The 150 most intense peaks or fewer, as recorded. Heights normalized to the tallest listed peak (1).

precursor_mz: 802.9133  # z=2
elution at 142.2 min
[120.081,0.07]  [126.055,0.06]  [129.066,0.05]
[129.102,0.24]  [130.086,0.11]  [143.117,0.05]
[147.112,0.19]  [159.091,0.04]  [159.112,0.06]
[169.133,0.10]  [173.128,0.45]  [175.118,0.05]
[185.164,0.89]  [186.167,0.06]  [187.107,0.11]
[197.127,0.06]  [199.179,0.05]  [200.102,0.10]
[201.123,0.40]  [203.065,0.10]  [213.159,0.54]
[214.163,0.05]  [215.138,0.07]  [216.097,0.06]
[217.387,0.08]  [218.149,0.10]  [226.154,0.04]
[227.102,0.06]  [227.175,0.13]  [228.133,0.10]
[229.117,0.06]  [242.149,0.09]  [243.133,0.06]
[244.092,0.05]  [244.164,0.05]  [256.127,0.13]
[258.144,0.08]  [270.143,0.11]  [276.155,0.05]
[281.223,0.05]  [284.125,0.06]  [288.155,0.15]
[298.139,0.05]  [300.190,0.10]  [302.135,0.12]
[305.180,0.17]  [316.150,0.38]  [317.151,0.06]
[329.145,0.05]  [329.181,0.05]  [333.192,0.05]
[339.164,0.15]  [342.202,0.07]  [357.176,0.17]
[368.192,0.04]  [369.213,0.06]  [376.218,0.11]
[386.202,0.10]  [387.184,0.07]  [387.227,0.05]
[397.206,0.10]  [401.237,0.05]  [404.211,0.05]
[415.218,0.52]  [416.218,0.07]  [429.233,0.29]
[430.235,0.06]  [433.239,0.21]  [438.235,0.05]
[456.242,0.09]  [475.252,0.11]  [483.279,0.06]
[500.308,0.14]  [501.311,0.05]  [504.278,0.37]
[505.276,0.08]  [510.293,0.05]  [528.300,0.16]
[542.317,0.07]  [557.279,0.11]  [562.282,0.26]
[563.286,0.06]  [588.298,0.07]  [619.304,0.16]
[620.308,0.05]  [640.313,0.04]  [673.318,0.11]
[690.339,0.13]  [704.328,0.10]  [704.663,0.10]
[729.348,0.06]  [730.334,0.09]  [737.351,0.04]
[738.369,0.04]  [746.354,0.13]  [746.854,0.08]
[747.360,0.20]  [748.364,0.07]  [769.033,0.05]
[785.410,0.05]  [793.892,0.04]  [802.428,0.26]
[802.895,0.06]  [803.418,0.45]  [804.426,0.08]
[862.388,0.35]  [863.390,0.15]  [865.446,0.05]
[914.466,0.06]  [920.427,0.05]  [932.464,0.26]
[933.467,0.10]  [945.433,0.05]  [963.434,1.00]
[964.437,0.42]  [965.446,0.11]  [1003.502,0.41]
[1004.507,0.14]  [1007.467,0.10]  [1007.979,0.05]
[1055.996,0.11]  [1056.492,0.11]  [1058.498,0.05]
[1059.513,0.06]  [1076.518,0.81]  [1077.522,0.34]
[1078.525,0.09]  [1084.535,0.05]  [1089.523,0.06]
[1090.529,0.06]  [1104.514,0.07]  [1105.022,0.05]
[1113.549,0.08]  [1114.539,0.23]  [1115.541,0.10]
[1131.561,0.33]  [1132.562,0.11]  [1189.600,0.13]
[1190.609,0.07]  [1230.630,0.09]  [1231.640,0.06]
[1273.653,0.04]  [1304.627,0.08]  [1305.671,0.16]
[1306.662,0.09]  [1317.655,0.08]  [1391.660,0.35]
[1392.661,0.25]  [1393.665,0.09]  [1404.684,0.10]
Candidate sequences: {"SLSSVQAELQSAQEK": "99%"}
Intensity explained: 26%
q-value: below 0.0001
From protein: Nucleoprotein TPR (tprb, Q5RI09)
Residues: 1041-1055
Annotated peaks: 129.102 = y1-H2O, 130.086 = y1-NH3, 147.112 = y1, 173.128 = a2, 201.123 = b2, 258.144 = y2-H2O, 270.143 = b3-H2O, 276.155 = y2, 288.155 = b3, 329.145 = QAE internal, 329.181 = LQS internal, 357.176 = b4-H2O, 386.202 = y3-H2O, 387.184 = y3-NH3, 404.211 = y3, 456.242 = b5-H2O, 475.252 = y4, 557.279 = y10-H2O 2+, 562.282 = y5, 563.286 = y5 M+1, 673.318 = y6-NH3, 690.339 = y6, 785.410 = y7-H2O, 932.464 = y8, 933.467 = y8 M+1, 1003.502 = y9, 1004.507 = y9 M+1, 1113.549 = b11-NH3, 1114.539 = y10-NH3, 1115.541 = y10-NH3 M+1, 1131.561 = y10, 1132.562 = y10 M+1, 1230.630 = y11, 1231.640 = y11 M+1, 1317.655 = y12, 1404.684 = y13
Probable second peptide in the scan: LVSDIITDQDAGASAK (2+), giving 213.159 = b2, 218.149 = y2, 300.190 = b3, 305.180 = y3, 376.218 = y4, 415.218 = b4, 433.239 = y5, 504.278 = y6, 528.300 = b5, 619.304 = y7, 747.360 = y8, 862.388 = y9, 963.434 = y10, 1076.518 = y11, 1189.600 = y12, 1304.627 = y13, 1391.660 = y14

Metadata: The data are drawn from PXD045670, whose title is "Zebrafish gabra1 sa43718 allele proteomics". The sample was taken from Danio rerio. Recorded for this sample: material: whole brain homogenate. Proteolysis: trypsin. Spectra from Q Exactive.